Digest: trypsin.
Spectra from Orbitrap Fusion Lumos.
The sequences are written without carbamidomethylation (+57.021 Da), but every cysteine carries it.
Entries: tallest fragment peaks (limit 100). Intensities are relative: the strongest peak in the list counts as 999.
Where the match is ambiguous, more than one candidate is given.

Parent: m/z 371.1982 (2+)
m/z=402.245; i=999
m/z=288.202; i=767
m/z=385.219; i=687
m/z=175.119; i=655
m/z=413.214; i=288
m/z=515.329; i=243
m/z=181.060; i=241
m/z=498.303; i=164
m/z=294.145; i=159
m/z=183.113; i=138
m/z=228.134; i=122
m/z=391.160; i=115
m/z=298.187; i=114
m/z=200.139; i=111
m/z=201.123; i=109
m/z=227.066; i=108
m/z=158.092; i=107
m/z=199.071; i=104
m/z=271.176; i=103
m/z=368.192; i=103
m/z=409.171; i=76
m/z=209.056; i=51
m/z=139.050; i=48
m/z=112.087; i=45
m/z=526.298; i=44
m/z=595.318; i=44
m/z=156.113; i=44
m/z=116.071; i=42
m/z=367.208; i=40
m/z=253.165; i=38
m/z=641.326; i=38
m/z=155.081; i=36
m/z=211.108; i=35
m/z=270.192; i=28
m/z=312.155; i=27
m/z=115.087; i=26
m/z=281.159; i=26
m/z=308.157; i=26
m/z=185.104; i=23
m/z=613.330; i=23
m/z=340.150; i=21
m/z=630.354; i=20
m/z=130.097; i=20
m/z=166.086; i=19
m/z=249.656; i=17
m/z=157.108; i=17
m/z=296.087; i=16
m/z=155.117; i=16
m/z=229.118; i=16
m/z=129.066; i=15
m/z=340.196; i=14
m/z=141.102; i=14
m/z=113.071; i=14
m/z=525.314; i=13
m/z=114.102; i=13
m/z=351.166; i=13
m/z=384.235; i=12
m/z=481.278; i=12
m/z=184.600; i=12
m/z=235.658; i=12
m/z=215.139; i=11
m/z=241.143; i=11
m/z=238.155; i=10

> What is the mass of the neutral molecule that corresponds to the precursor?
By the relation M = (m/z − 1.00728) × 2, M is 740.382 Da.

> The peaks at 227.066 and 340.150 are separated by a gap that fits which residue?
Peak-to-peak difference 113.084; matches leucine or isoleucine (L/I), residue mass 113.084.

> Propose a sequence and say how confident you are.
(pyro)-QDIVAGR
How sure: fairly confident

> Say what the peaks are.
175.12 → y1
402.25 → y4
515.33 → y5
630.35 → y6
227.07 → b2
340.15 → b3
157.11 → y1-H2O
158.09 → y1-NH3
384.24 → y4-H2O
385.22 → y4-NH3
498.30 → y5-NH3
249.66 → y5-NH3^2+
613.33 → y6-NH3
209.06 → b2-H2O
199.07 → a2
312.16 → a3
129.07 → internal AG
201.12 → internal DI-CO
228.13 → internal VAG
229.12 → internal DI
112.09 → immonium R-NH3

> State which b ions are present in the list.
b2 and b3.

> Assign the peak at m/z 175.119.
That peak, m/z 175.119, is y1: the last residue (R), charge 1+.